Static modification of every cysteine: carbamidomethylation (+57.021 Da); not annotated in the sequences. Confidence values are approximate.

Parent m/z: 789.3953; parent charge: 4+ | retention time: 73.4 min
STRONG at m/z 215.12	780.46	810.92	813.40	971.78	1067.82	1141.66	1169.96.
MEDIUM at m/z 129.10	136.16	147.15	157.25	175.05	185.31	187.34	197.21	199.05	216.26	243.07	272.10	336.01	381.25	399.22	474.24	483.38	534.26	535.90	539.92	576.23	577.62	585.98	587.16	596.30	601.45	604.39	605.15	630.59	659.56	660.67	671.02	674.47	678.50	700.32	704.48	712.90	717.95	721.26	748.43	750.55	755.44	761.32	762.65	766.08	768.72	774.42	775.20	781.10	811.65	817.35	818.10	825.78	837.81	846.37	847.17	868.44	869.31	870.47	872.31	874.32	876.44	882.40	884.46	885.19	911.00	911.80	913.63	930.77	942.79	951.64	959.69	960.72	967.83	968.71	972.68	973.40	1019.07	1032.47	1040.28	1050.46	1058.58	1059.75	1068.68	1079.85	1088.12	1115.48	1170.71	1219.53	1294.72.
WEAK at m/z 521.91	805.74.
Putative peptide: EISSSDVVGFAEITGDRNPIHLSEHFAAR (very high)
Molecular formula: C137H212N40O46
Calculated mass: 3153.5479 Da
Backbone bonds with an ion: 8 of 28
Protein: 3-hydroxybutyryl-CoA dehydratase (croR, A0A1S1NVD2)
Protein positions: 24-52
Observed mass: 3153.552 Da
Residues the ladder does not order: E1-I2, S3-V7, V8-G9, F10-E12, T14-R17, N18-E24, H25-A28
Peak annotations:
175.05 y1
215.12 a2
243.07 b2
399.22 b4-H2O
601.45 y5
700.32 b7-H2O
780.46 y21^3 or b22^3
813.40 y22^3
817.35 y7 or b8
874.32 b9
882.40 b17^2
911.00 y16^2
967.83 y17^2
971.78 y27^3
1067.82 y19^2 or y9
1169.96 y21^2 or b22^2

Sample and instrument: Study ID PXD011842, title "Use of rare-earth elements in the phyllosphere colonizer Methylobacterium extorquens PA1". The sample is from Methylorubrum extorquens PA1. The sample: strain: PA1; material: bacterial cells. The protein sample was treated with trypsin for digestion. The spectra come from Orbitrap Fusion, and fragmentation was by HCD. Fragment m/z values are accurate only to about 0.5.